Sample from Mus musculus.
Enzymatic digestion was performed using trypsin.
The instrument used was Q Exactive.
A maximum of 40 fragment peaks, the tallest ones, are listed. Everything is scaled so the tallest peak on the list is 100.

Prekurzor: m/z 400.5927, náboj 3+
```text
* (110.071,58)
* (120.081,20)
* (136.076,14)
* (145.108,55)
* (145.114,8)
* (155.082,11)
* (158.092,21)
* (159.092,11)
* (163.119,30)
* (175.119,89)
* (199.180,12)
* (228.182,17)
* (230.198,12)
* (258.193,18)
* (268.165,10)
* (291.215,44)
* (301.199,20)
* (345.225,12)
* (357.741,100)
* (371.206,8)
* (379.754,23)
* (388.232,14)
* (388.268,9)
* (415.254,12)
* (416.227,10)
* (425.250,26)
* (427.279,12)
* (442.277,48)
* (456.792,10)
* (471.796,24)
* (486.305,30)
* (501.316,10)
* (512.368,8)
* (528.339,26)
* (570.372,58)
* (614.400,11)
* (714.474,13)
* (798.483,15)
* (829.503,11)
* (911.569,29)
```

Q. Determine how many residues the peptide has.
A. A total of 8 residues.

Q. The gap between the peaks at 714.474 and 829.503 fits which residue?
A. Observed difference: 115.029. Matching residue: aspartate (D). Residue mass: 115.027.

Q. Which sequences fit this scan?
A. (+144.10)-LLDK(+144.10)PGLR
Match confidence: 90%

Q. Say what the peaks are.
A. 145.108 is tag ion | 155.082 is int. PG | 158.092 is y1-NH3 | 175.119 is y1 | 230.198 is a1 | 258.193 is b1 | 268.165 is int. PGL | 345.225 is y3 | 357.741 is y5++ | 379.754 is b4++ | 388.232 is int. DK(+144.10) | 415.254 is y6++ | 425.250 is y4-NH3 | 427.279 is int. K(+144.10)PG | 442.277 is y4 | 456.792 is b6++ | 471.796 is y7++ | 486.305 is b3 | 501.316 is int. LDK(+144.10) | 714.474 is y5 | 829.503 is y6

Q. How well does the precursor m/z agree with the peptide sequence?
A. The calculated m/z is 400.5953, so the error is -6.5 ppm.

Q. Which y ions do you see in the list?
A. y1, y3, y4, y5, y6 and y7.

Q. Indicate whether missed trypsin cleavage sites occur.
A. Zero.

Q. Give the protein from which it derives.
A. 1,5-anhydro-D-fructose reductase (Akr1e2, Q9DCT1), residues 161 to 168; it is shared, with other genes numbering 1.